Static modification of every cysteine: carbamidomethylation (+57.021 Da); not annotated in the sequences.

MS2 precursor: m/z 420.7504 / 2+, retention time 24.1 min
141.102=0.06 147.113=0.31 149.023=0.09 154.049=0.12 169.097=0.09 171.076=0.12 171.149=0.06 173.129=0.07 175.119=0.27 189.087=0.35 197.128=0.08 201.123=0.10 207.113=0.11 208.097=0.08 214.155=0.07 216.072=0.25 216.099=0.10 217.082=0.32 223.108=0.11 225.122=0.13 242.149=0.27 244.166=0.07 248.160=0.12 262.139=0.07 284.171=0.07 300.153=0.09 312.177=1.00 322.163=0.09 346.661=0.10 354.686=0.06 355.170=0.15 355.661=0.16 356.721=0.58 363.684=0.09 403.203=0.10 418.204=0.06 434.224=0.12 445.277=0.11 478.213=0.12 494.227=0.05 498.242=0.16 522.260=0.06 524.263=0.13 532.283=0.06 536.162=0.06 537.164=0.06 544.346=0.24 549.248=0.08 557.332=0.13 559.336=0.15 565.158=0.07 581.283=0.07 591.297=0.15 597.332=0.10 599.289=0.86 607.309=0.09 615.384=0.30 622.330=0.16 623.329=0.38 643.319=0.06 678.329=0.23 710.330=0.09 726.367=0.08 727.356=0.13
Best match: AGPAVAQVK
Assignment confidence: almost certain, 99%
Modifications: none | Calculated mass: 839.4865 Da | Error: -0.3 ppm | Explained intensity: 15% | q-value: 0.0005 | Protein: Treacle ribosome biosis factor 1 (TCOF1, E1BHU1) | Protein's organism: Bos taurus | Precursor neutral mass: 839.486 Da
Matched peaks: 356.721: y7^2, 147.113: y1, 615.384: y6, 544.346: y5, 445.277: y4

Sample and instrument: Species of origin: Bos taurus. Proteins were subjected to digestion with trypsin. Fragmentation was carried out by HCD, with Q Exactive as the instrument.